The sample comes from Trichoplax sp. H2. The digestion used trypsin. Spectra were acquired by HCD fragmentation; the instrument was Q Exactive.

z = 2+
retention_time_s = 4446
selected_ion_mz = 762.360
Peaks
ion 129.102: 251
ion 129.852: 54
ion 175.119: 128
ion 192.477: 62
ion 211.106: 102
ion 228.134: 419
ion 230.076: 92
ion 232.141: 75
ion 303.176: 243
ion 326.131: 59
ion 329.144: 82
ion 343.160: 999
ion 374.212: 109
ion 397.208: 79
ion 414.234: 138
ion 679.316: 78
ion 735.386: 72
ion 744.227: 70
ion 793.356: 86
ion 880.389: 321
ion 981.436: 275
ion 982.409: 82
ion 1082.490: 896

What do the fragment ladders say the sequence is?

Precursor neutral mass is 1522.705 Da (m/z 762.360, charge state 2+).

y series, read from the C-terminus, beginning at water plus a proton (19.018):
y1 175.119: +156.101 = R
y2 232.141: +57.022 = G
y3 303.176: +71.035 = A
y4 374.212: +71.036 = A
y? 679.316: +305.104 = a gap, not read here
y? 793.356: +114.040 = N
y? 880.389: +87.033 = S
y? 981.436: +101.047 = T
y? 1082.490: +101.054 = T
What remains between the final y ion and the whole peptide (MH+)? 441.22 = a gap, not read here

b ions read from the N-terminal end; the starting point is a proton (1.007):
b2 228.134: +227.127 = a gap, perhaps A + R, or L/I + N, or Q + V
b3 343.160: +115.026 = D

Joining the ladders at b 343.160 and y 1082.490: 99.07 = V

Combined: <227.127>DVTTSN<305.104>AAGR. These steps give only the mass of each gap.

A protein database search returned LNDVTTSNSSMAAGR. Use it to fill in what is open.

227.127 = LN (calculated 227.127)
305.104 = SSM (calculated 305.105)
Whole peptide: calculated 1522.705 Da, measured 1522.705.

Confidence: 99%
Assigned peaks: 175.119 -> y1, 211.106 -> b2-NH3, 228.134 -> b2, 230.076 -> int. ND, 232.141 -> y2, 303.176 -> y3, 326.131 -> b3-NH3, 329.144 -> int. NDV, 343.160 -> b3, 374.212 -> y4, 679.316 -> y7, 793.356 -> y8, 880.389 -> y9, 981.436 -> y10, 1082.490 -> y11